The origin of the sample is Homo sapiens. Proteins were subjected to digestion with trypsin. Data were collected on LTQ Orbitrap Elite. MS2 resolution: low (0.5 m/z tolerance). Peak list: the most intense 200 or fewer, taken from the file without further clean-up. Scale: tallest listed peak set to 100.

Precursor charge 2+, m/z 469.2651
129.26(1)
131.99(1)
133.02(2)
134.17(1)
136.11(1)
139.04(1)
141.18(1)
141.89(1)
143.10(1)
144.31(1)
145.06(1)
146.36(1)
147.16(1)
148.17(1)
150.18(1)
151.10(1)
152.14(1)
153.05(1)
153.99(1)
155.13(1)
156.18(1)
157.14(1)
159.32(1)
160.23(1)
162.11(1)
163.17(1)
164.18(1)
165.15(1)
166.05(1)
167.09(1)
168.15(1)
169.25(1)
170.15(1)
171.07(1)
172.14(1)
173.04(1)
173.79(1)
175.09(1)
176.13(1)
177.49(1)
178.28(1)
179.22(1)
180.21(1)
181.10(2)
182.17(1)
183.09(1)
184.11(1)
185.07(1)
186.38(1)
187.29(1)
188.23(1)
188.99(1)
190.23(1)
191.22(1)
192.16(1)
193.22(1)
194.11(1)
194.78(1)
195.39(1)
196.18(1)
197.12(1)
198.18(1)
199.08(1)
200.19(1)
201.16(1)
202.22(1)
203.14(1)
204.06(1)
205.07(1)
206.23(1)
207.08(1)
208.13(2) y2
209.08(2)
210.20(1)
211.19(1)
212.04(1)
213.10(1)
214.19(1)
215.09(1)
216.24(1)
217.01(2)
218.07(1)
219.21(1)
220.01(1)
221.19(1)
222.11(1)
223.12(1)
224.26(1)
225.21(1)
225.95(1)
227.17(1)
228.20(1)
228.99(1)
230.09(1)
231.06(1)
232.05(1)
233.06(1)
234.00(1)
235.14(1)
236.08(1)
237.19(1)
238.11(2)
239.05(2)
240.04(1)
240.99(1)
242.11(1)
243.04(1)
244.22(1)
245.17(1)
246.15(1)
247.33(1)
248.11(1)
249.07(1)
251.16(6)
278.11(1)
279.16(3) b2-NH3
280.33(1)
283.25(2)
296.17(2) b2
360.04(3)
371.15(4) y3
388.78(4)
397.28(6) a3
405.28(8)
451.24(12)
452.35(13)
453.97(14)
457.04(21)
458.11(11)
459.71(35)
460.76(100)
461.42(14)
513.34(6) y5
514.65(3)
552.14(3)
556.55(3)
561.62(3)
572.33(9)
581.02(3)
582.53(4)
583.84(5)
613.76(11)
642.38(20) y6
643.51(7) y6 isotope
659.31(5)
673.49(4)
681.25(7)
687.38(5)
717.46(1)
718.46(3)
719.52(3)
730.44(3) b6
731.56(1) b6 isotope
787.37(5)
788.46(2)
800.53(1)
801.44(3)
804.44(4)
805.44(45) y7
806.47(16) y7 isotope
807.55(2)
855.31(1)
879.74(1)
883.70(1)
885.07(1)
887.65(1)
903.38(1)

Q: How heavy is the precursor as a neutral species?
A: It comes to 936.516 Da, via (m/z − 1.00728) × 2.

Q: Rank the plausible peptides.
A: K[Label:2H(4)]YEAAYGK[Label:2H(4)] (firm, 99%)

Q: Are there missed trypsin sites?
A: No missed sites.

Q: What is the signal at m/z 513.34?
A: Identity of m/z 513.34: y5 - the last 5 residues (AAYGK), charge 1+.